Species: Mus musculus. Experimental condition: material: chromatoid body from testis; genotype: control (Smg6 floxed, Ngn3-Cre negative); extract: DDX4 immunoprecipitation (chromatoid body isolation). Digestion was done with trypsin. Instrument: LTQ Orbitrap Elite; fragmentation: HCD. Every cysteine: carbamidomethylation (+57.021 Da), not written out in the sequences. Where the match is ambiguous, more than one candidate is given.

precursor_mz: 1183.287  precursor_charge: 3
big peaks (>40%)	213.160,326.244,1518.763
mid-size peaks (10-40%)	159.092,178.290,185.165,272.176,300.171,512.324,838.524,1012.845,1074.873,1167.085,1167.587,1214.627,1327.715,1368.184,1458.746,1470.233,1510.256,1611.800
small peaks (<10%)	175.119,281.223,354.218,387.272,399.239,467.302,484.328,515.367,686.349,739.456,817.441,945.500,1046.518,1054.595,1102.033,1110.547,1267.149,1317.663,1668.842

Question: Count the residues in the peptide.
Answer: Length: 30 residues.

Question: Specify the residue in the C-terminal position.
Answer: Residue: arginine (R).

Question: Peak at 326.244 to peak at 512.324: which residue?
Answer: Between the peaks lies a gap of 186.080, matching tryptophan (W), for which the residue mass is 186.079.

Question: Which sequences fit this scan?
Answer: LVIWPGFTTSILQYENNIMLCTDVSHKVLR
Confidence in the match: confident

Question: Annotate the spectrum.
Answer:
175.119 → y1 +R
387.272 → y3 +VL
515.367 → y4 +K
739.456 → y6 +SH
838.524 → y7 +V
1054.595 → y9 +TD
1214.627 → y10 +C
1327.715 → y11 +L
1458.746 → y12 +M
1046.518 → y17++
1110.547 → y18++ +Q
1167.085 → y19++ +L
1267.149 → y21++ +SI
1317.663 → y22++ +T
1368.184 → y23++ +T
1470.233 → y25++ +GF
1518.763 → y26++ +P
1611.800 → y27++ +W
1074.873 → y27+++
213.160 → b2 +LV
326.244 → b3 +I
512.324 → b4 +W
1668.842 → y14-NH3
1102.033 → y18-NH3++
1510.256 → y26-NH3++
185.165 → a2
484.328 → a4
272.176 → internal IW-CO
300.171 → internal IW
399.239 → internal VIW
159.092 → immonium W
1167.587 → y19++ iso1